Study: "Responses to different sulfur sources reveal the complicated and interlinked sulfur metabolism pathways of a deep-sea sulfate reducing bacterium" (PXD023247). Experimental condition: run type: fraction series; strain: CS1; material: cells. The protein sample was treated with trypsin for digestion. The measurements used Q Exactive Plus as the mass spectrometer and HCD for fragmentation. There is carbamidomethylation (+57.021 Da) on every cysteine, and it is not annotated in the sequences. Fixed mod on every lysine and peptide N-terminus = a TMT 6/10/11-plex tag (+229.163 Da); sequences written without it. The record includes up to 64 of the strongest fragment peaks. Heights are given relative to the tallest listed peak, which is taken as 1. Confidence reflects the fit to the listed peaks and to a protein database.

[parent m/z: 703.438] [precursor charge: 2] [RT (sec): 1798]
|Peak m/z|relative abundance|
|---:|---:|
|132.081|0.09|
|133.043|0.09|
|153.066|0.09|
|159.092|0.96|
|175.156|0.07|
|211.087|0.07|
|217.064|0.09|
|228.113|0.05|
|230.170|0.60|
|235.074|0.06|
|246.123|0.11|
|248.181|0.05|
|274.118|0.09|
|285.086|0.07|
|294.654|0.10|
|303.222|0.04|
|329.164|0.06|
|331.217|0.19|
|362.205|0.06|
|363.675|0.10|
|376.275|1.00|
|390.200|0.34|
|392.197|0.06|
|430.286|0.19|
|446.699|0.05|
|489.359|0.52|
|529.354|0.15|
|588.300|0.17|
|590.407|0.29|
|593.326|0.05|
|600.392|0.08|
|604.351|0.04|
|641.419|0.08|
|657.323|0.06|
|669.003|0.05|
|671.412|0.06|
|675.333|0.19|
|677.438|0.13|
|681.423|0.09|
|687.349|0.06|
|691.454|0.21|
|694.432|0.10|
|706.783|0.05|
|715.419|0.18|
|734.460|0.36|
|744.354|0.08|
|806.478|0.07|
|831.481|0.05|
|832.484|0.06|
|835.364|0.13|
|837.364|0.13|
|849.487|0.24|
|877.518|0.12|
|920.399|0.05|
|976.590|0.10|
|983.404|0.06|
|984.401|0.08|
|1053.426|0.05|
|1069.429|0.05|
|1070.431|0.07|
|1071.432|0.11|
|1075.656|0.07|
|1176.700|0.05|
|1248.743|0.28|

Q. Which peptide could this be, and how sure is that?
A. TVVADTTLK (firm)

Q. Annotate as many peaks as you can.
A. y1+ at 376.275, tag ion at 230.170, y2+ at 489.359, y3+ at 590.407, y4+ at 691.454, b1+ at 331.217, b2+ at 430.286, b5+ at 715.419, b3+ at 529.354, y6+ at 877.518, precursor-H2O++ at 694.432, y7+ at 976.590, b4+ at 600.392, y5+ at 806.478, y8+ at 1075.656, a1+ at 303.222

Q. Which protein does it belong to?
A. DUF1214 domain-containing protein (E8L03_07225, A0ABX6NKZ0), residues 17 to 25 (shared; other genes: 1).

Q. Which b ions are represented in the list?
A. b1, b2, b3, b4 and b5.